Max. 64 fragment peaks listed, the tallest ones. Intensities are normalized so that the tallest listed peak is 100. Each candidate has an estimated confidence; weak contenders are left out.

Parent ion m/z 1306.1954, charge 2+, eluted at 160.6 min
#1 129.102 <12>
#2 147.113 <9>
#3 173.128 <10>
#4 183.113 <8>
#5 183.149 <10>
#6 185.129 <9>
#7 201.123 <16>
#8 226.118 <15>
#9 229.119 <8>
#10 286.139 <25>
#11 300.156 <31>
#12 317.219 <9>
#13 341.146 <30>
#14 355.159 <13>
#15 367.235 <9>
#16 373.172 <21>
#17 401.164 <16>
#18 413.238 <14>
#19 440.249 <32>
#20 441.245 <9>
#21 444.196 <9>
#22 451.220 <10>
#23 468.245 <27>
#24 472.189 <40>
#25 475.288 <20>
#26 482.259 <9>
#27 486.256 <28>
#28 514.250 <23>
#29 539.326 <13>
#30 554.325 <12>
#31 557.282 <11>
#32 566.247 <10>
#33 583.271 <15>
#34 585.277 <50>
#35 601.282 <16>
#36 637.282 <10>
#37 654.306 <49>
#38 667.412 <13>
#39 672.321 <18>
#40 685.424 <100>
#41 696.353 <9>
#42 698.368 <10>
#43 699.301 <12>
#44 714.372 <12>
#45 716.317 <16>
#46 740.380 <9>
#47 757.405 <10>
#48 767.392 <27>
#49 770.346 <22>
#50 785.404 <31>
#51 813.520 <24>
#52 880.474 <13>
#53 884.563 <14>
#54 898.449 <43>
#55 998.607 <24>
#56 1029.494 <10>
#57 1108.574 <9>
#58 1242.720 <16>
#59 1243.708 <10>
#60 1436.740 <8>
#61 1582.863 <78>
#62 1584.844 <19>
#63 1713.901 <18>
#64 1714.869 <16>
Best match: LSLGDLDALMPQDMINAKPISAAVK (prob. 98%)
Modifications: none
Elemental formula: C114H195N29O36S2
Monoisotopic mass: 2610.3761 Da
Intensity explained: 62%
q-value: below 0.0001
Protein's organism: Proteus mirabilis
Neutral mass: 2610.376 Da
Residues the ladder does not order: L1-S2, L3-D5, L6-D7, P11-D13, M14-I15, P19-I20, S21-A22, A23-V24
Ion assignments:
* 685.42 = y7
* 1582.86 = y15
* 472.19 = internal MPQD
* 440.25 = internal PISAA
* 785.40 = b8
* 300.16 = internal LDA
* 341.15 = internal PQD
* 486.26 = b5
* 767.39 = b8-H2O
* 468.25 = b5-H2O
* 286.14 = internal LGD
* 813.52 = y8
* 998.61 = y10
* 373.17 = internal SLGD
* 475.29 = y5
* 1713.90 = y16
* 201.12 = b2
* 401.16 = internal GDLD
* 1242.72 = y12
* 226.12 = internal PQ
* 884.56 = y9
* 413.24 = internal LDAL
* 667.41 = y7-H2O
* 880.47 = b9-H2O
* 129.10 = y1-H2O
* 714.37 = b7
* 757.41 = a8
* 173.13 = a2
* 696.35 = b7-H2O
* 317.22 = y3
* 1108.57 = b11-H2O
* 147.11 = y1
* 185.13 = internal AL
* 229.12 = internal DL
* 183.11 = b2-H2O

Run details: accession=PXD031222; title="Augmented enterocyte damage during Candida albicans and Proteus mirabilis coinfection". The study's record names Candida albicans and Proteus mirabilis HI4320. Sample details: strain: HI4320; medium: KBM cell culture medium; treatment: none (unconditioned medium); time: 5 h. Cleavage enzyme: trypsin. Instrument for these spectra: Q Exactive HF.